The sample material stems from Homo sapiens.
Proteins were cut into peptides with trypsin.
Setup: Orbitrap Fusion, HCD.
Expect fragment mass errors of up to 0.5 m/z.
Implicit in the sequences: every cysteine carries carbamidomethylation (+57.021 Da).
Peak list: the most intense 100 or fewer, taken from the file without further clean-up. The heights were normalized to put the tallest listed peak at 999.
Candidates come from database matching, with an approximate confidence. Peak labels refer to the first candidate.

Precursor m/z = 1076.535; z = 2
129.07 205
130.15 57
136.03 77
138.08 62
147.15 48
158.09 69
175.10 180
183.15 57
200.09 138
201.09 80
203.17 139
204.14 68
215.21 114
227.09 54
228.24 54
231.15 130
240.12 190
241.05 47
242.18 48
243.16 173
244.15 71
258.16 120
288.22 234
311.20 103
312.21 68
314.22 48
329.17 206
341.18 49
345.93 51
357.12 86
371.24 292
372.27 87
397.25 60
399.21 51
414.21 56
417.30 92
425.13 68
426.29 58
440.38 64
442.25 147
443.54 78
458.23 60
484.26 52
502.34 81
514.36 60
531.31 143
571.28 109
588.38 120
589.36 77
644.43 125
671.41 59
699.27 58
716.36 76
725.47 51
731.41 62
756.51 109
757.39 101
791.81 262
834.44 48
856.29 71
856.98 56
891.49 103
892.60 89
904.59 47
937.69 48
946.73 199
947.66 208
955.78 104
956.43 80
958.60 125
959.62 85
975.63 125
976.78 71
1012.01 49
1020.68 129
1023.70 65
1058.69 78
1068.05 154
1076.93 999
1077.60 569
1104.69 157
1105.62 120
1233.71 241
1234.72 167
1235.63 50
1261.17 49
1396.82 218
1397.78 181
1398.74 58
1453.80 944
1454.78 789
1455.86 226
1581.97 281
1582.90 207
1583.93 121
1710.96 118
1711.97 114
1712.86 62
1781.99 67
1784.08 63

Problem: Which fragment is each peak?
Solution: 175.10 -> y1 +R, 288.22 -> y2 +I, 417.30 -> y3 +E, 531.31 -> y4 +N, 644.43 -> y5 +L, 975.63 -> y7 +W[Dioxidation]L, 1104.69 -> y8 +E, 1233.71 -> y9 +E, 1396.82 -> y10 +Y, 1453.80 -> y11 +G, 1581.97 -> y12 +K, 791.81 -> y12^2, 1710.96 -> y13 +E, 1781.99 -> y14 +A, 955.78 -> y15^2 +Q, 243.16 -> b2 +LE, 371.24 -> b3 +Q, 442.25 -> b4 +A, 571.28 -> b5 +E, 756.51 -> b7 +KG, 158.09 -> y1-NH3, 399.21 -> y3-H2O, 514.36 -> y4-NH3, 958.60 -> y7-NH3, 946.73 -> y15-H2O^2, 425.13 -> b4-NH3, 215.21 -> a2, 414.21 -> a4, 671.41 -> a6, 891.49 -> y14^2 or a8, 136.03 -> Y immonium, 372.27 -> b3 isotope, 959.62 -> y7-NH3 isotope, 976.78 -> y7 isotope, 1105.62 -> y8 isotope, 1234.72 -> y9 isotope, 1397.78 -> y10 isotope, 1454.78 -> y11 isotope, 1582.90 -> y12 isotope, 1711.97 -> y13 isotope

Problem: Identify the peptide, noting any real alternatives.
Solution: LEQAEKGYEEW[Dioxidation]LLNEIR (fairly high)